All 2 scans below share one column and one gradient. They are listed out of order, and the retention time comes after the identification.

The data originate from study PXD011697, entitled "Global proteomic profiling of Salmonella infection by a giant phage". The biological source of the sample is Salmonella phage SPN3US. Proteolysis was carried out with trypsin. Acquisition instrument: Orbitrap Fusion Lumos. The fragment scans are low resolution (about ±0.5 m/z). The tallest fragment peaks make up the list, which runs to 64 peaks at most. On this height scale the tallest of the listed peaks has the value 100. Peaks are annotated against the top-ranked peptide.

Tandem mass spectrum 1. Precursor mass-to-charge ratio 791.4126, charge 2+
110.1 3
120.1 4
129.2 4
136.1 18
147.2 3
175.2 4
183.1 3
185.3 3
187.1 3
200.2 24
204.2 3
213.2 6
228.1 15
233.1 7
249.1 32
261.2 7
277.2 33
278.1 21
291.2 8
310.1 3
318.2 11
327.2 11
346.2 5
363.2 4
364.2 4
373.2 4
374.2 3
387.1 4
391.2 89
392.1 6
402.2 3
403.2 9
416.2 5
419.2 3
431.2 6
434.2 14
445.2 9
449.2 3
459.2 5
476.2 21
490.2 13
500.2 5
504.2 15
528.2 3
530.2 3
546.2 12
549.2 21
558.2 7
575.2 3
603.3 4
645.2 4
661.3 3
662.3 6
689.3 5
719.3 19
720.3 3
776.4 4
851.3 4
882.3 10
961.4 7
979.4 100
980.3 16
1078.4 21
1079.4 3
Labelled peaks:
147.2,y1 +K
204.2,y2 +G
291.2,y3 +S
434.2,y4 +E(+14.02)
549.2,y5 +D
662.3,y6 +I
719.3,y7 +G
882.3,y8 +Y
979.4,y9 +P
490.2,y9^2
1078.4,y10 +V
277.2,b2 +LY
391.2,b3 +N
504.2,b4 +I
603.3,b5 +V
187.1,y2-17
416.2,y4-18
645.2,y6-17
961.4,y9-18
373.2,b3-18
249.1,a2
363.2,a3
476.2,a4
575.2,a5
136.1,imm(Y)
392.1,b3 M+1
720.3,y7 M+1
980.3,y9 M+1
1079.4,y10 M+1
Potential peptides:
1. LYNIVPYGIDE(+14.02)SGK [90%]
Elution time: 68.0 minutes

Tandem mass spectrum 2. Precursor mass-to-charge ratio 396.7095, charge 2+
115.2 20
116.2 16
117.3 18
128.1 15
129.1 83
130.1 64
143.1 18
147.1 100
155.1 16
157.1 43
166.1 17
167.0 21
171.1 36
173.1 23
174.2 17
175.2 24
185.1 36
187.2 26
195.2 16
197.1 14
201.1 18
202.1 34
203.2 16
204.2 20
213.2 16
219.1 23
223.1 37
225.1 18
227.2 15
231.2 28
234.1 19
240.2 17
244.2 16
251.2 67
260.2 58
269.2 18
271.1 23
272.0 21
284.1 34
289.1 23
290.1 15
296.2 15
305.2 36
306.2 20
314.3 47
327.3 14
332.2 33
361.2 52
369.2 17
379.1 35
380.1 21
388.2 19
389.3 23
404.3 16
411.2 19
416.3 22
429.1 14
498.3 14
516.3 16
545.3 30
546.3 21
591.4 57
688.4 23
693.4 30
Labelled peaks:
147.1,y1 +K
260.2,y2 +I
361.2,y3 +T
591.4,y5 +SE(+14.02)
296.2,y5^2
202.1,b2 +SN
289.1,b3 +S
129.1,y1-18
688.4,y6-17
185.1,b2-17
271.1,b3-18
Potential peptides:
1. SNSE(+14.02)TIK [90%]
Elution time: 25.0 minutes